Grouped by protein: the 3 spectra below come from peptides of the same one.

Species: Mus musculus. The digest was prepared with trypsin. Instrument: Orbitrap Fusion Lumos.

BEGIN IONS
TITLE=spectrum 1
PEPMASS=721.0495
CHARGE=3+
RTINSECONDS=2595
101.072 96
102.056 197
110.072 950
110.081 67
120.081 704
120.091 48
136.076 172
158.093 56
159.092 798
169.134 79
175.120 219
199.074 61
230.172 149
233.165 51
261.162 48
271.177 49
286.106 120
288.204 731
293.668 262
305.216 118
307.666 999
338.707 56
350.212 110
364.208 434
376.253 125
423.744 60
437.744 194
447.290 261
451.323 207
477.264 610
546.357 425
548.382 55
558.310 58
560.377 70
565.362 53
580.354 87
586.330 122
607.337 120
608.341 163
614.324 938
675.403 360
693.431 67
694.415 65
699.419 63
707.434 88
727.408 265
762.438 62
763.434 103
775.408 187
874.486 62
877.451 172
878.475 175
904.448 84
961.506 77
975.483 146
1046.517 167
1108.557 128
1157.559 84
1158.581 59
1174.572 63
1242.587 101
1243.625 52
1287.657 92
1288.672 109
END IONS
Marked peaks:
175.12,y1
288.20,y2
775.41,y7
904.45,y8
975.48,y9
1046.52,y10
1174.57,y11
1287.66,y12
477.26,b2
614.32,b3
307.67,b3^2
727.41,b4
364.21,b4^2
874.49,b5
437.74,b5^2
558.31,b7^2
158.09,y1-17
271.18,y2-17
1157.56,y11-17
586.33,a3
233.17,IF-28 internal
261.16,IF internal
101.07,immonium Q
102.06,immonium E
110.07,immonium H
120.08,immonium F
305.22,intact tag
Peptide call: [+304.2071]-GDHIFLQAAEGSVEDIR (almost certain)

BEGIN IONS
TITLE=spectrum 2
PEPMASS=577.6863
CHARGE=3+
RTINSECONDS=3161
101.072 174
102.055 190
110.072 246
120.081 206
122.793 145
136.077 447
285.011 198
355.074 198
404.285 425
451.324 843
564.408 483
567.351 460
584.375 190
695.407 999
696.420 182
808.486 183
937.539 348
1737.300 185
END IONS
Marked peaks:
451.32,y1
564.41,y2
404.29,b1
567.35,b2
695.41,b3
808.49,b4
937.54,b5
101.07,immonium Q
102.06,immonium E
136.08,immonium Y
Peptide call: [+304.2071]-VYQLEVMLK[+304.2071] (almost certain)

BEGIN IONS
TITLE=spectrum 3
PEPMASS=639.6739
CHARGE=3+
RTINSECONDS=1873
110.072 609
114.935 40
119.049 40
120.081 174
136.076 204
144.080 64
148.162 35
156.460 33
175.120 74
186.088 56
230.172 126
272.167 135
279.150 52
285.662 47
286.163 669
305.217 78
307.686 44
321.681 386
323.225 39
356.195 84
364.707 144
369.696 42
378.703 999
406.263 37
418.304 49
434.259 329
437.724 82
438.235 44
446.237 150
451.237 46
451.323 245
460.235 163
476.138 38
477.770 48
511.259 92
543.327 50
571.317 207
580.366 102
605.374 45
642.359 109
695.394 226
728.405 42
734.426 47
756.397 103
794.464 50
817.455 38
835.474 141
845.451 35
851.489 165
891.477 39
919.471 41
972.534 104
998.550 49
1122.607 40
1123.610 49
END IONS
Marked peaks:
451.32,y1
580.37,y2
695.39,y3
794.46,y4
851.49,y5
998.55,y6
434.26,b1
571.32,b2
286.16,b2^2
642.36,b3
321.68,b3^2
756.40,b4
378.70,b4^2
919.47,b5
460.24,b5^2
369.70,b4-18^2
406.26,a1
543.33,a2
728.41,a4
186.09,AN internal
110.07,immonium H
120.08,immonium F
136.08,immonium Y
305.22,intact tag
Peptide call: [+304.2071]-EHANYFGVDEK[+304.2071] (almost certain)

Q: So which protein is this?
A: Signal-induced proliferation-associated 1-like protein 3 (Sipa1l3, G3X9J0).